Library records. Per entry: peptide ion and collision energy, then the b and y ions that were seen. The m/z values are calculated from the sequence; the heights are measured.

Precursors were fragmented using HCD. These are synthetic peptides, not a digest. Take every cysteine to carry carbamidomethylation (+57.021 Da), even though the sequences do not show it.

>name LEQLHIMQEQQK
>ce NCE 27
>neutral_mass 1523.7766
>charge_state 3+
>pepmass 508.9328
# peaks
147.11;70 y1
243.13;250 b2
275.17;30 y2
311.17;50 b5++
367.71;30 b6++
371.19;60 b3
403.23;30 y3
452.73;20 y7++
521.26;290 y8++
532.27;70 y4
577.80;210 y9++
621.34;110 b5
641.83;559 y10++
660.33;100 y5
706.35;999 y11++
791.37;270 y6
865.46;20 b7
904.46;160 y7
1041.51;90 y8
1154.60;30 y9

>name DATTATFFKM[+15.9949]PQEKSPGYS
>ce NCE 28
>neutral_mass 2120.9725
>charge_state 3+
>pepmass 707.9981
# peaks
106.05;200 y1
187.07;270 b2
269.11;110 y2
288.12;270 b3
389.17;50 b4
423.19;330 y4
460.20;110 b5
496.74;240 y9++
510.22;100 y5
561.25;90 b6
634.30;310 y11++
638.31;90 y6
781.37;519 y13++
831.90;999 y14++
850.40;60 b15++
867.41;699 y15++
917.94;370 y16++
927.44;120 b17++
968.46;130 y17++
992.47;270 y9
1008.97;60 b18++
1139.50;50 y10

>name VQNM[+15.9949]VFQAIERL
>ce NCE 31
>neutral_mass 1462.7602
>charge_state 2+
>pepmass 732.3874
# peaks
132.10;140 y1
228.13;569 b2
288.20;230 y2
342.18;220 b3
417.25;290 y3
489.21;240 b4
530.33;190 y4
588.28;110 b5
601.37;390 y5
682.85;150 y11++
729.43;440 y6
876.49;999 y7
975.56;440 y8
1122.60;120 y9
1236.64;549 y10

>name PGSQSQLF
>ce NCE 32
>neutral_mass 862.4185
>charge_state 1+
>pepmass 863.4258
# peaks
155.08;210 b2
166.09;70 y1
242.11;380 b3
279.17;80 y2
370.17;999 b4
457.20;350 b5
585.26;669 b6
698.35;400 b7

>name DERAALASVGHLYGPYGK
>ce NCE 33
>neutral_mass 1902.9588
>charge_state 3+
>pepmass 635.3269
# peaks
147.11;290 y1
204.13;589 y2
245.08;20 b2
328.67;20 b6++
364.19;40 b7++
367.20;90 y3
401.18;40 b3
407.71;60 b8++
464.25;260 y4
467.74;300 y8++
485.75;20 b10++
496.25;140 y9++
521.27;519 y5
543.25;140 b5
545.79;60 y10++
554.28;979 b11++
589.30;40 y11++
610.82;390 b12++
624.82;30 y12++
656.34;200 b6
681.36;50 y13++
684.34;749 y6
692.35;150 b13++
720.87;549 b14++
727.37;260 b7
769.39;50 b15++
797.42;559 y7
814.41;509 b8
830.45;20 y16++
850.92;50 b16++
879.43;60 b17++
913.47;260 b9
934.48;110 y8
970.50;999 b10
991.50;280 y9
1090.57;30 y10
1107.55;90 b11
1177.60;50 y11
1220.64;50 b12
1248.64;20 y12
1440.72;20 b14

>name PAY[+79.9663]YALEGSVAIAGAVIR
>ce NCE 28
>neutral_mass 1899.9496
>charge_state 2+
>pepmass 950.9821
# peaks
175.12;250 y1
288.20;100 y2
412.13;619 b3
515.33;150 y5
575.19;350 b4
586.37;300 y6
646.23;659 b5
759.31;270 b6
770.49;420 y8
869.56;110 y9
888.35;360 b7
956.59;110 y10
1013.61;999 y11
1142.65;819 y12
1255.74;569 y13
1326.77;360 y14
1489.84;250 y15

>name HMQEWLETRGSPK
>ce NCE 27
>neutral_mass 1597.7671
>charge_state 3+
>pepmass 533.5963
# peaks
147.11;80 y1
244.17;270 y2
269.11;519 b2
323.19;460 y6++
356.65;110 b5++
387.71;60 y7++
388.22;40 y4
397.17;50 b3
413.19;40 b6++
444.25;70 y8++
526.21;400 b4
537.29;250 y9++
601.81;140 y10++
606.28;40 b9++
634.80;40 b10++
645.37;150 y6
665.84;839 y11++
678.31;809 b11++
712.29;270 b5
726.84;60 b12++
731.36;999 y12++
774.41;290 y7
825.37;100 b6
887.49;130 y8
954.41;120 b7
1073.57;60 y9
1202.62;40 y10

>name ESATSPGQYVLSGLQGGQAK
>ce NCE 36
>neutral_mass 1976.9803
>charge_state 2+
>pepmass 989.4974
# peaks
147.11;120 y1
217.08;230 b2
218.15;260 y2
288.12;100 b3
346.21;110 y3
389.17;70 b4
403.23;280 y4
460.25;959 y5
476.20;50 b5
588.31;440 y6
701.39;230 y7
751.90;50 y15++
758.42;669 y8
845.45;999 y9
921.39;20 b9
958.53;989 y10
1057.60;480 y11
1220.66;300 y12
1348.72;30 y13
1405.74;120 y14
1502.80;280 y15
1589.83;40 y16

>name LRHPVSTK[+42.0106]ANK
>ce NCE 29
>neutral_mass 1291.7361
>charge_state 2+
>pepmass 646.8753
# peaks
147.11;170 y1
261.16;999 y2
270.19;779 b2
332.19;260 y3
407.25;410 b3
481.28;390 b8++
516.80;789 b9++
573.82;460 b10++
603.37;719 b5
690.38;909 y6
886.50;410 y8
961.56;689 b8
1023.56;819 y9
1032.59;869 b9
1146.64;340 b10